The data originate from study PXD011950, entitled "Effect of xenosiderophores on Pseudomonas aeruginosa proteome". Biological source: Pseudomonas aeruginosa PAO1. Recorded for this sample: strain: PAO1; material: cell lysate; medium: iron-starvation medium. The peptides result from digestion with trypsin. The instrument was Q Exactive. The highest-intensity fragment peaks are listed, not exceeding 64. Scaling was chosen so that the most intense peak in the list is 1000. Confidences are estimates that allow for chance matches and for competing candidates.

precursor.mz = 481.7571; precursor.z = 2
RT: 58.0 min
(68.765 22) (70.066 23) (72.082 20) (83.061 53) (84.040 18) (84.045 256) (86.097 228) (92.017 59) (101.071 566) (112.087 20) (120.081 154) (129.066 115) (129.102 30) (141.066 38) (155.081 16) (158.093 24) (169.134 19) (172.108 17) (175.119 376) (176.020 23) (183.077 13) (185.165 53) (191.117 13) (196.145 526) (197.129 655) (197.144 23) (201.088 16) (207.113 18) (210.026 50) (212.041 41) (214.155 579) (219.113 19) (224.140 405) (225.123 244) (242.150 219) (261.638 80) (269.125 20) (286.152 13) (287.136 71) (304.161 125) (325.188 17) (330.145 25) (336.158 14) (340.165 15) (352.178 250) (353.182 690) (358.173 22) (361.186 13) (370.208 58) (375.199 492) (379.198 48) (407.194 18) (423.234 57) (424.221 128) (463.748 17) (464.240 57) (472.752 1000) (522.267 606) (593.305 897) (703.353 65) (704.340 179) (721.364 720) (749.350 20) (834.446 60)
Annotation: {"175.119": "y1 +R", "304.161": "y2 +E", "375.199": "y3 +A", "522.267": "y4 +F", "261.638": "y4++", "593.305": "y5 +A", "721.364": "y6 +Q", "361.186": "y6++", "834.446": "y7 +L", "242.150": "b2 +QL", "370.208": "b3 +Q", "158.093": "y1-NH3", "286.152": "y2-H2O", "287.136": "y2-NH3", "358.173": "y3-NH3", "703.353": "y6-H2O", "704.340": "y6-NH3", "352.178": "y6-H2O++", "224.140": "b2-H2O", "225.123": "b2-NH3", "353.182": "b3-NH3", "423.234": "b4-H2O", "424.221": "b4-NH3", "101.071": "a1", "214.155": "a2", "472.752": "p-H2O++", "183.077": "int AE-H2O", "191.117": "int AF-CO", "201.088": "int AE", "219.113": "int AF", "84.045": "imm(E-H2O)", "86.097": "imm(L/I)", "112.087": "imm(R-NH3)", "120.081": "imm(F)"}
Putative peptide: QLQAFAER
Probability: 99%
Backbone bonds with an ion: 7 of 7 | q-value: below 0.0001 | Order not shown by the fragments: none